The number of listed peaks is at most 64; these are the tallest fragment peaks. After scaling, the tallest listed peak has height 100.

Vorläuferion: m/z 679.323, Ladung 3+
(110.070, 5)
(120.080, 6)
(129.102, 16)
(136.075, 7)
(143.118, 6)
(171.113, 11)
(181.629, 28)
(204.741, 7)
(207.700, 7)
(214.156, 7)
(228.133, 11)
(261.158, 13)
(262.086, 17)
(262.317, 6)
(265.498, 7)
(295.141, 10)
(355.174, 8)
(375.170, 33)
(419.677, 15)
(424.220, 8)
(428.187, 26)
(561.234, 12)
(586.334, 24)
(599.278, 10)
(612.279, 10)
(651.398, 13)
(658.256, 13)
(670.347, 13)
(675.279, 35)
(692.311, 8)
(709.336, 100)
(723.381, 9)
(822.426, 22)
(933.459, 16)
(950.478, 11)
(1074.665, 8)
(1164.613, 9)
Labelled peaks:
y2+: 261.16
y3+: 424.22
y5+: 612.28
y6+: 709.34
y6++: 355.17
y7+: 822.43
y8+: 950.48
b2+: 262.09
b3+: 375.17
b5+: 561.23
b6+: 675.28
y1-H2O+: 129.10
y6-NH3+: 692.31
y8-NH3+: 933.46
b6-NH3+: 658.26
internal NI: 228.13
Imm-Y: 136.08
Putative peptide: M(ox)NIADNPTNVQLPGMYNK
Chance of being right: 99%
Theoretical neutral mass: 2034.9503 Da; Share of listed intensity explained: 60%; Stretches of unproven order: M1-N2, A4-D5, P7-V10, G14-M15, N17-K18

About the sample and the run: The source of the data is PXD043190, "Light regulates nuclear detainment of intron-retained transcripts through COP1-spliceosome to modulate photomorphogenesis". Species: Arabidopsis thaliana. The sample: genotype: DCS3 overexpression (HA tag); treatment: immunoprecipitation bait DCS3 (HA tag). Proteolysis: trypsin. Instrument: Orbitrap Fusion (fragmentation by HCD).